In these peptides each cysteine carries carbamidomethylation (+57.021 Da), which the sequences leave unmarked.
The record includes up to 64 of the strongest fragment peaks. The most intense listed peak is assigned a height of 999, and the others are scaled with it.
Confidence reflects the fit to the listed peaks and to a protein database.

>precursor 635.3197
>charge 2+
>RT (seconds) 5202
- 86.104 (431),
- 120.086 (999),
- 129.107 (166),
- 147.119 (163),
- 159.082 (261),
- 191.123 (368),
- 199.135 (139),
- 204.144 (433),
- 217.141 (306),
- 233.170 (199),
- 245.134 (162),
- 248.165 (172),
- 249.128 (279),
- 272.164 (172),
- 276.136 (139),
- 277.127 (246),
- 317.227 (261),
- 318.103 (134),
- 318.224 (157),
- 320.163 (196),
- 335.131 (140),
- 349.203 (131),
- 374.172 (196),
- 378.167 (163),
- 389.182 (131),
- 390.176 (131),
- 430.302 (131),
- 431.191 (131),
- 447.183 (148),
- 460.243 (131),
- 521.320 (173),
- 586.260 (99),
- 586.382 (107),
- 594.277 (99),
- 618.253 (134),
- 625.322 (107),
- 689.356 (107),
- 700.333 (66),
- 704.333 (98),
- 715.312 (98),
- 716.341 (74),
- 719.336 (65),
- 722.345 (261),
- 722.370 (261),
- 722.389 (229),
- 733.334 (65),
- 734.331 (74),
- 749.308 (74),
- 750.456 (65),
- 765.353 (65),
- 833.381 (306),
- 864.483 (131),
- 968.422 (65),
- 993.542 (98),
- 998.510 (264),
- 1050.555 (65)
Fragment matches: y(7)-H2O+ 833.381, y(8)+ 998.510, b(2)+ 159.082, y(6)+ 722.370, y(2)+ 248.165, b(3)+ 272.164, y(1)-H2O+ 129.107, y(1)+ 147.119, y(3)+ 349.203, y(4)-H2O+ 460.243, y(5)+ 625.322
Candidate: SALFEPFETTK (confidence 0.99)
Modified residues: none | Molecular formula: C59H88N12O19 | Theoretical neutral mass: 1268.6289 Da | Explained intensity: 21% | Cleavages seen: 7 of 10 | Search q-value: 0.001 | Protein: Sensor histidine kinase FlgS (flgS, O25026) | Position in protein: 331-341 | Protein's organism: Helicobacter pylori | Neutral mass: 1268.625 Da | Order not shown by the fragments: S1-A2, F4-E5, F7-E8

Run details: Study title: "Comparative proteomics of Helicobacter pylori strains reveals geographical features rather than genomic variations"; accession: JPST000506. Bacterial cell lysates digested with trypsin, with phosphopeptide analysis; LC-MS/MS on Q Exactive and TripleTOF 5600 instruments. Experimental condition: organism: Helicobacter pylori. The protease here was trypsin.